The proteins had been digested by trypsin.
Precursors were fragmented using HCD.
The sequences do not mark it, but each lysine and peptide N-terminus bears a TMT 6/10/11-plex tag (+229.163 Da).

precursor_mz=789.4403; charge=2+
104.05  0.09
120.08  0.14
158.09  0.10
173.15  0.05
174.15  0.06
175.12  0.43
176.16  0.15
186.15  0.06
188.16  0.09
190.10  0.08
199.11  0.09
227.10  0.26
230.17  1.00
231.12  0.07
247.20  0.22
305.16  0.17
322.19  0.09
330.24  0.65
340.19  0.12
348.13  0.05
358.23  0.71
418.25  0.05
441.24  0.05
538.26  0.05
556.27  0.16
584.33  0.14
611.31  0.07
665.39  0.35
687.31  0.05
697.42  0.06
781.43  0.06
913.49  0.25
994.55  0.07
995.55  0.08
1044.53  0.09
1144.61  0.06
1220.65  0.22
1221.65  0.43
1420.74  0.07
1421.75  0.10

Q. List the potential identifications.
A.
#1 QPELTDMVIFR 0.99

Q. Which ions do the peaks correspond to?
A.
m/z 230.17: cleaved tag
m/z 358.23: b1
m/z 330.24: a1
m/z 175.12: y1
m/z 665.39: y5
m/z 227.10: int. PE
m/z 913.49: b6
m/z 1220.65: y10
m/z 305.16: y2-NH3
m/z 556.27: int. PELTD
m/z 584.33: b3
m/z 120.08: immonium F
m/z 340.19: int. PEL
m/z 158.09: y1-NH3
m/z 104.05: immonium M
m/z 322.19: y2
m/z 1044.53: b7
m/z 199.11: int. PE-CO
m/z 995.55: y8 13C
m/z 231.12: int. MV
m/z 994.55: y8
m/z 697.42: b4
m/z 687.31: int. PELTDM
m/z 418.25: y3-NH3
m/z 441.24: y7(2+)
m/z 348.13: int. TDM

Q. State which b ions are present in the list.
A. b1, b3, b4, b6 and b7.

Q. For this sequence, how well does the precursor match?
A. We calculate m/z 789.4316, so the error is +11.0 ppm.